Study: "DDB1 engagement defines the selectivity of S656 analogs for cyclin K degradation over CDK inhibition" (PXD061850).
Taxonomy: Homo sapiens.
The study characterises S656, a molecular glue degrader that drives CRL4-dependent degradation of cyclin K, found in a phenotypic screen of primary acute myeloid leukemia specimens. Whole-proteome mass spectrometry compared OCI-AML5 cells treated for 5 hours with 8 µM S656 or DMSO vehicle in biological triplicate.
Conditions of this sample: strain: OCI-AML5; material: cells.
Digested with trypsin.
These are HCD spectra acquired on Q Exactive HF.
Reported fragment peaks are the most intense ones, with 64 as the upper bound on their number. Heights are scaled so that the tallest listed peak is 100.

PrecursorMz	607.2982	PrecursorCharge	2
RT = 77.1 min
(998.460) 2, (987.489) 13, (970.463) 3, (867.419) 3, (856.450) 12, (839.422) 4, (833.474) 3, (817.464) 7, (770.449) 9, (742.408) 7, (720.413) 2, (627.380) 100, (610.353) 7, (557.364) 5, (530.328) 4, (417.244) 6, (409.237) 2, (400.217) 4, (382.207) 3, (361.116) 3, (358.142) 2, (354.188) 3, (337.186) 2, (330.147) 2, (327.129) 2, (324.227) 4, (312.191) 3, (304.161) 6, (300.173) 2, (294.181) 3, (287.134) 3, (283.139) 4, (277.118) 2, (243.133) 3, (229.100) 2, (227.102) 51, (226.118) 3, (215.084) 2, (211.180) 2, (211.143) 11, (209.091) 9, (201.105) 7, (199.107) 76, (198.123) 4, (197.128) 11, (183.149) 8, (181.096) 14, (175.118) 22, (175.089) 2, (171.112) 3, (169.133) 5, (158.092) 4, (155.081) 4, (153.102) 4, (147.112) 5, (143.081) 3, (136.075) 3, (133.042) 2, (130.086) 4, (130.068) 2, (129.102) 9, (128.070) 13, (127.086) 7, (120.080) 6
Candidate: [+26.0157]-EAMNDPLLER
Confidence: fairly confident, 90%
Modified residues: an acetaldehyde adduct on the N-terminus
Precursor error: +0.8 ppm
Intensity explained: 71%
Bonds covered: 8 of 9
Source protein: ATP-dependent RNA helicase DHX15 (DHX15, O43143)
Protein positions: 244-253
Species: Homo sapiens
Neutral mass: 1212.582 Da
Residues the ladder does not order: E1-A2
Marked peaks: y1 at 175.118 | y2 at 304.161 | y3 at 417.244 | y4 at 530.328 | y5 at 627.380 | y6 at 742.408 | y7 at 856.450 | y8 at 987.489 | b2 at 227.102 | b3 at 358.142 | y1-NH3 at 158.092 | y2-NH3 at 287.134 | y3-NH3 at 400.217 | y5-NH3 at 610.353 | y7-NH3 at 839.422 | y8-NH3 at 970.463 | b2-H2O at 209.091 | a1 at 128.070 | a2 at 199.107 | a3 at 330.147 | PL-CO internal at 183.149 | PL internal at 211.143 | LE internal at 243.133 | PLL internal at 324.227 | NDP internal at 327.129 | MND internal at 361.116